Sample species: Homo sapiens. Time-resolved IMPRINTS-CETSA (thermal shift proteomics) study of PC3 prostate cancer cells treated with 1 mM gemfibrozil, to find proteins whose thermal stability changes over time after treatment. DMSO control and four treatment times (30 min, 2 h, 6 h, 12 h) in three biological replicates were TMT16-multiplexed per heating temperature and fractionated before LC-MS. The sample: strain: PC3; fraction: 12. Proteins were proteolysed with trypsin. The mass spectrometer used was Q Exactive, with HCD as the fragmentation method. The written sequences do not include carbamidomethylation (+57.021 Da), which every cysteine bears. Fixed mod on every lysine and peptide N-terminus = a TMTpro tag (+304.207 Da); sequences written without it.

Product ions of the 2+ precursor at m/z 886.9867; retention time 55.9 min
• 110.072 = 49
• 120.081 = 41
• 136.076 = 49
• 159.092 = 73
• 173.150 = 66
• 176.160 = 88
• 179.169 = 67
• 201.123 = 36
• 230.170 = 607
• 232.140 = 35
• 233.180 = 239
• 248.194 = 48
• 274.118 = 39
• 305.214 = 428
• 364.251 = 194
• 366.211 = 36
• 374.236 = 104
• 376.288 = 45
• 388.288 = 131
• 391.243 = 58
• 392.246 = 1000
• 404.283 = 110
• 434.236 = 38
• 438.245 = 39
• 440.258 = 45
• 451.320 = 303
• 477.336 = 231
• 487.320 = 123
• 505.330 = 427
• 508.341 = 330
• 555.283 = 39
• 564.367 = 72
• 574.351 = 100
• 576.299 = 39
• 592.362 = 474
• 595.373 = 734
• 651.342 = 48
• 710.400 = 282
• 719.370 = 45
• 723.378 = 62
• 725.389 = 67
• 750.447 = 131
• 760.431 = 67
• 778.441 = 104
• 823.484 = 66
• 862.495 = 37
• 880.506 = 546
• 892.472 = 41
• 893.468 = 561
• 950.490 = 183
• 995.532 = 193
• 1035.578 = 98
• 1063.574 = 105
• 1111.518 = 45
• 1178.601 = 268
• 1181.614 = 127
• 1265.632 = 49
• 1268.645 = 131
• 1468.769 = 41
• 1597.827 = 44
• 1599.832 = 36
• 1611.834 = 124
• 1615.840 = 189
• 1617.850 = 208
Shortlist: {"SISWDGLDSGK": 0.99}
Modifications: only the fixed ones
Elemental formula: C66[13C]14H127N15[15N]4O25
Monoisotopic mass: 1771.9602 Da
Matched intensity: 72%
Bonds covered: 10 of 10
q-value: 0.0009
Source protein: Phosphatidylethanolamine-binding protein 1 (PEBP1, P30086)
Protein positions: 52-62
Taxon: Homo sapiens
Cleavage: one end was not made by the enzyme
Stretches of unproven order: none
Assigned peaks: 159.092 (immonium W), 201.123 (int(IS)), 274.118 (int(SW)), 305.214 (cleaved tag), 364.251 (a1), 392.246 (b1), 451.320 (y1), 477.336 (a2), 487.320 (b2-H2O), 505.330 (b2), 508.341 (y2), 564.367 (a3), 574.351 (b3-H2O), 592.362 (b3), 595.373 (y3), 710.400 (y4), 750.447 (a4), 760.431 (b4-H2O), 778.441 (b4), 823.484 (y5), 862.495 (y6-H2O), 880.506 (y6), 893.468 (b5), 950.490 (b6), 995.532 (y7), 1035.578 (a7), 1063.574 (b7), 1178.601 (b8), 1181.614 (y8), 1265.632 (b9), 1268.645 (y9)